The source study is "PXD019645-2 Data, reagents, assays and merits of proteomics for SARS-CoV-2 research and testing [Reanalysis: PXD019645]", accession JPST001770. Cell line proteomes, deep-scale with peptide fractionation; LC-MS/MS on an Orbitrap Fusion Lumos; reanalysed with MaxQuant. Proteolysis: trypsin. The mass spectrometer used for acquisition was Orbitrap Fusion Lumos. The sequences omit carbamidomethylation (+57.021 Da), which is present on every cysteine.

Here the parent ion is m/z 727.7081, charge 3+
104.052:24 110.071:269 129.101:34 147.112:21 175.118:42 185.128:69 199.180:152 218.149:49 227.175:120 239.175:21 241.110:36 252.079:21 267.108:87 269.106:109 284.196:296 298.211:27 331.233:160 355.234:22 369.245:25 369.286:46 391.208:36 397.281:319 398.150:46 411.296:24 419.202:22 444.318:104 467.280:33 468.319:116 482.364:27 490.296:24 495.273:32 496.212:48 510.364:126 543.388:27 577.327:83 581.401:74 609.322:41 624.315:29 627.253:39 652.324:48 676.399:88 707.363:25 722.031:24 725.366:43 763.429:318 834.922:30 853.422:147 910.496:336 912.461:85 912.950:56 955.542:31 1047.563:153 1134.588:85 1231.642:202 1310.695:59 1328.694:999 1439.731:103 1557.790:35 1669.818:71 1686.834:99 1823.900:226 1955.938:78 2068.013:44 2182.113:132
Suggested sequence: LLMHETQPPSHFSVSTITR 99%
PTMs: none
Calculated mass: 2180.1048 Da
Intensity explained: 67%
Cleavages seen: 16 of 18
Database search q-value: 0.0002
Precursor neutral mass: 2180.102 Da
Residues the ladder does not order: T16-T18
Peak labels:
104.052 24 Imm-M
110.071 269 Imm-H
129.101 34 none
147.112 21 none
175.118 42 y1
185.128 69 none
199.180 152 a2
218.149 49 none
227.175 120 b2
239.175 21 none
241.110 36 internal MH-CO
252.079 21 none
267.108 87 internal HE
269.106 109 internal MH
284.196 296 none
298.211 27 none
331.233 160 none
355.234 22 none
369.245 25 none
369.286 46 none
391.208 36 none
397.281 319 none
398.150 46 internal MHE
411.296 24 none
419.202 22 internal PPSH
444.318 104 none
467.280 33 a4
468.319 116 none
482.364 27 none
490.296 24 y4
495.273 32 b4
496.212 48 internal HETQ
510.364 126 none
543.388 27 none
577.327 83 y5
581.401 74 none
609.322 41 none
624.315 29 b5
627.253 39 none
652.324 48 none
676.399 88 y6
707.363 25 none
722.031 24 p-NH3 3+
725.366 43 b6
763.429 318 y7
834.922 30 y15-H2O 2+
853.422 147 b7
910.496 336 y8
912.461 85 y16 2+
912.950 56 none
955.542 31 none
1047.563 153 y9
1134.588 85 y10
1231.642 202 y11
1310.695 59 y12-H2O
1328.694 999 y12
1439.731 103 y13-NH3
1557.790 35 y14
1669.818 71 y15-NH3
1686.834 99 y15
1823.900 226 y16
1955.938 78 none
2068.013 44 y18
2182.113 132 none